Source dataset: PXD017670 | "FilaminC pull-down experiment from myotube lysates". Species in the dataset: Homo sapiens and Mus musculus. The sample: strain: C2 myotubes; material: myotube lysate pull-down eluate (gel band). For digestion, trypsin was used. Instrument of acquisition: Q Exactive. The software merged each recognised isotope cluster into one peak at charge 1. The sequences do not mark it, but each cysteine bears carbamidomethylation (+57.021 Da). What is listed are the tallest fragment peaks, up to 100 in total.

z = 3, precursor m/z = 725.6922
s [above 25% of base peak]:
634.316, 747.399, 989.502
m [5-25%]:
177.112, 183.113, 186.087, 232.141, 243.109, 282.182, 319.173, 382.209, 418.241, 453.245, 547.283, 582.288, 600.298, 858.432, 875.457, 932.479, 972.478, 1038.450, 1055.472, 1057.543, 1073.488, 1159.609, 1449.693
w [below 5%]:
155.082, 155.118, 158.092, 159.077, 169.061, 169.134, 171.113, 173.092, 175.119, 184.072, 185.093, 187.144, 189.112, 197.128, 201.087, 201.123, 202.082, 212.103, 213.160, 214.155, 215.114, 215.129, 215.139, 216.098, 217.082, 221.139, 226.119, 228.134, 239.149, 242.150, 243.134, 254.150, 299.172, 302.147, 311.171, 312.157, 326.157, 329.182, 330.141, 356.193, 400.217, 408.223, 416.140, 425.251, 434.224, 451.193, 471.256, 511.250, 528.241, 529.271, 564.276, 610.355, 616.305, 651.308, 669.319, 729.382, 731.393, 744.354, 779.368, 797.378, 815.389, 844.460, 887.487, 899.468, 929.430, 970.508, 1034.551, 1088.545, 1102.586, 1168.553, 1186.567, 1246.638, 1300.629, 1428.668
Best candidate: AGLGTAESQNSGLGGQLSEVSGR (prob. 0.99)
Molecular formula: C87H147N29O36 | Theoretical neutral mass: 2174.0564 Da | Precursor mass error: -0.7 ppm | Share of listed intensity explained: 82% | Backbone bonds with an ion: 19 of 22 | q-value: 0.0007 | Protein: Synaptopodin 2-like protein (Synpo2l, Q8BWB1) | Protein's organism: Mus musculus | Precursor neutral mass: 2174.055 Da
Annotation: 155.082: TA-H2O internal, 158.092: y_1-NH3+, 159.077: GT internal, 171.113: GL internal, 173.092: TA internal, 175.119: y_1+, 183.113: LS-H2O internal, 184.072: NS-H2O internal, 186.087: GQ internal, 201.087: AE internal, 201.123: LS internal, 202.082: NS internal, 214.155: a_3+, 215.114: y_2-NH3+, 216.098: SQ internal, 217.082: ES internal, 228.134: GLG internal, 232.141: y_2+, 242.150: b_3+, 243.109: QN internal, 299.172: b_4+, 302.147: y_3-NH3+, 311.171: QLS-H2O internal, 319.173: y_3+, 329.182: QLS internal, 330.141: SQN internal, 356.193: LGGQ internal, 382.209: b_5-H2O+, 400.217: b_5+, 418.241: y_4+, 453.245: b_6-H2O+, 471.256: b_6+, 529.271: y_5-H2O+, 547.283: y_5+, 582.288: b_7-H2O+, 600.298: b_7+, 616.305: y_6-H2O+, 634.316: y_6+, 669.319: b_8-H2O+, 729.382: y_7-H2O+, 747.399: y_7+, 797.378: b_9-H2O+, 815.389: b_9+, 858.432: y_8-NH3+, 875.457: y_8+, 929.430: b_10+, 932.479: y_9+, 972.478: y_10-NH3+, 989.502: y_10+, 1055.472: b_12-H2O+, 1073.488: b_12+, 1102.586: y_11+, 1159.609: y_12+, 1168.553: b_13-H2O+, 1186.567: b_13+, 1246.638: y_13+, 1428.668: b_16+